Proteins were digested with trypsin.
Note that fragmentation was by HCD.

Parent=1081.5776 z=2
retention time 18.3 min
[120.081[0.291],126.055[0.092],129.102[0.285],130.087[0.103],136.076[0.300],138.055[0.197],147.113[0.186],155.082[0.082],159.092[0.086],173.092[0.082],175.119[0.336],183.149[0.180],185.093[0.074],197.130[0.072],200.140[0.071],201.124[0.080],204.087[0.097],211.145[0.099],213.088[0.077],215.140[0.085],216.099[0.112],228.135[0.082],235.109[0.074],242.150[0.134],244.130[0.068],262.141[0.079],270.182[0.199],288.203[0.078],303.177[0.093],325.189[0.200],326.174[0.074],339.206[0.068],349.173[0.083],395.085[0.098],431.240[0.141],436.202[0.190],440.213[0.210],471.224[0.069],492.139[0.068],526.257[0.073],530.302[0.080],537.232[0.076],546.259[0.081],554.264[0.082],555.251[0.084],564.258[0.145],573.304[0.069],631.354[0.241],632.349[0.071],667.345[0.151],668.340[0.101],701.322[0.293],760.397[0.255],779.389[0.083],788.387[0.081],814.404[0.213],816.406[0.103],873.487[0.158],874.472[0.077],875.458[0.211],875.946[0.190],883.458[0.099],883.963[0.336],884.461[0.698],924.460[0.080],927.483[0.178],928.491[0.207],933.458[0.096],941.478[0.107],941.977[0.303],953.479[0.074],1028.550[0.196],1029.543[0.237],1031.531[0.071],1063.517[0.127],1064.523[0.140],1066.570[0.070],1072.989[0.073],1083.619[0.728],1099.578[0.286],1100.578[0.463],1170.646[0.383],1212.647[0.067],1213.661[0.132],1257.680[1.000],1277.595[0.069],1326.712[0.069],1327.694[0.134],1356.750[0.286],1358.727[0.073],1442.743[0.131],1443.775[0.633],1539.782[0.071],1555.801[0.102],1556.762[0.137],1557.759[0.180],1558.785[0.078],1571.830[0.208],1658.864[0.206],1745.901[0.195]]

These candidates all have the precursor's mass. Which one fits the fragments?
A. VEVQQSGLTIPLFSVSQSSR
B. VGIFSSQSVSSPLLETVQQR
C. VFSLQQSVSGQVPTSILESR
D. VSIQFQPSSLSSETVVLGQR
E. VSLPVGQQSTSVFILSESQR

Which one? B, VGIFSSQSVSSPLLETVQQR.

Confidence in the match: 99%
Peak assignments: y1 175.119, y2 303.177, y3 431.240, y4 530.302, y5 631.354, y6 760.397, y7 873.487, y9 1083.619, y10 1170.646, y11 1257.680, y12 1356.750, y13 1443.775, y14 1571.830, y15 1658.864, y16 1745.901, b3 270.182, b6-H2O 573.304, b8-H2O 788.387, a2 129.102, imm. F 120.081